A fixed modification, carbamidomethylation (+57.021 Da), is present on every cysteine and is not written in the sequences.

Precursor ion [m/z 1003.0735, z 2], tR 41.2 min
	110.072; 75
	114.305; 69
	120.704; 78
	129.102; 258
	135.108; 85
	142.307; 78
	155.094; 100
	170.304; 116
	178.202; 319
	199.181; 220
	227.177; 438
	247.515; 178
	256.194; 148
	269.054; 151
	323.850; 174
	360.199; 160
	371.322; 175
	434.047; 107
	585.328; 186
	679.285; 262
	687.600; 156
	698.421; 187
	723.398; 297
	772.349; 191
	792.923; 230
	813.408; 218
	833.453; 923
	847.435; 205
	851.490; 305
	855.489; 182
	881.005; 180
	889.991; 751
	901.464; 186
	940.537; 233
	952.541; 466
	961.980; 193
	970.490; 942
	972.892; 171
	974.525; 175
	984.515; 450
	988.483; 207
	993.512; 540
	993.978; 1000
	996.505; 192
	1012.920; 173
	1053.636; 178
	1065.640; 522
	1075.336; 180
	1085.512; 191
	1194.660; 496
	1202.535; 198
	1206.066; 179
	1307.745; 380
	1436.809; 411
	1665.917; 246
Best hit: ILITQELEITKSSTSTIK [0.99]
Mods: none; Formula: C88H157N21O31; Backbone bonds with an ion: 9 of 17; Observed mass: 2004.132 Da
Peak identities:
  723.398 y7
  851.490 y8
  952.541 y9
  1065.640 y10
  1194.660 y11
  1307.745 y12
  1436.809 y13
  1665.917 y15
  833.453 y15^2+
  889.991 y16^2+
  227.177 b2
  698.421 b6
  940.537 b8
  1053.636 b9
  129.102 y1-H2O
  881.005 y16-H2O^2+
  199.181 a2

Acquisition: Method used for fragmentation: HCD. Source: synthetic peptides.